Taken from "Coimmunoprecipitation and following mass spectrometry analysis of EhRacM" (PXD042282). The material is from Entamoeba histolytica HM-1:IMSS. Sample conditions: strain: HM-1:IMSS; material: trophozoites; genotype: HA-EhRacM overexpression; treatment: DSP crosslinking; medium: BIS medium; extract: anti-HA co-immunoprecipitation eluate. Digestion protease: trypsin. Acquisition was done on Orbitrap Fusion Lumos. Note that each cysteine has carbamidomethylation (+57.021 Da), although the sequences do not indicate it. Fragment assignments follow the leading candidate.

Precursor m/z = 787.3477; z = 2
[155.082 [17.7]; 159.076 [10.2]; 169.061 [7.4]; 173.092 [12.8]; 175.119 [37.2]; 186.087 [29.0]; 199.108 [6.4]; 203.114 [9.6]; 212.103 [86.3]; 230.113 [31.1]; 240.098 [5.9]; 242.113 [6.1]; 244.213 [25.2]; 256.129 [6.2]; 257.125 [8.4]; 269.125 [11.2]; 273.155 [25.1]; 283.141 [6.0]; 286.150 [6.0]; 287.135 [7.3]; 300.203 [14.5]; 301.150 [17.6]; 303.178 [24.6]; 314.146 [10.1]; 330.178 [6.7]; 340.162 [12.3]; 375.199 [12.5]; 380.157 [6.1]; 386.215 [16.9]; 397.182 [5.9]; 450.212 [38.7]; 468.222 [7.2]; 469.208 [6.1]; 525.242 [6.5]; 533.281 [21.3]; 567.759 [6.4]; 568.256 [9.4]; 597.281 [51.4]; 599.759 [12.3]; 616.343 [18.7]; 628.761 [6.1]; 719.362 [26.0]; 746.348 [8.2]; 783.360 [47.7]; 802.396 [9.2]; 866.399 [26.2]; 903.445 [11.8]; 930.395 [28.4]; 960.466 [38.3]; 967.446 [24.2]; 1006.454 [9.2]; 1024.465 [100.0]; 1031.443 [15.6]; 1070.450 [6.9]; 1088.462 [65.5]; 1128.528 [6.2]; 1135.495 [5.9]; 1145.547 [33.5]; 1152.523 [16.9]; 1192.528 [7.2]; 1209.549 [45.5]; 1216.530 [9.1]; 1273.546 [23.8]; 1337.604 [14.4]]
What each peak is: 155.082 is b2-H2O | 159.076 is int. TG | 173.092 is b2 | 175.119 is y1 | 186.087 is int. GQ | 212.103 is b3-H2O | 230.113 is b3 | 257.125 is int. AGQ | 269.125 is int. QGT-H2O | 273.155 is a4 | 283.141 is b4-H2O | 286.150 is y2-NH3 | 287.135 is int. QGT | 301.150 is b4 | 303.178 is y2 | 314.146 is int. GAGQ | 340.162 is b5-H2O | 386.215 is y3-CH4SO | 450.212 is y3 | 468.222 is b6-H2O | 469.208 is b6-NH3 | 525.242 is b7-H2O | 533.281 is y4-CH4SO | 597.281 is y4 | 599.759 is y9-H2O(2+) | 628.761 is y10-NH3(2+) | 719.362 is y5-CH4SO | 783.360 is y5 | 866.399 is y6-CH4SO | 930.395 is y6 | 967.446 is y7-CH4SO | 1024.465 is y8-CH4SO | 1031.443 is y7 | 1070.450 is y8-H2O | 1088.462 is y8 | 1152.523 is y9-CH4SO | 1209.549 is y10-CH4SO | 1216.530 is y9 | 1273.546 is y10 | 1337.604 is y12-CH4SO
Best hit: ATGAGQGTM[Oxidation]WFM[Oxidation]QR (0.99)
Chemical formula: C66H100N20O21S2 | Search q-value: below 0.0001 | Protein: Calcium-regulated actin-bundling protein C-terminal domain-containing protein (EHI_086690, C4M8Z5) | Location: 350-363 | Species: Entamoeba histolytica | Residues the ladder does not order: A1-T2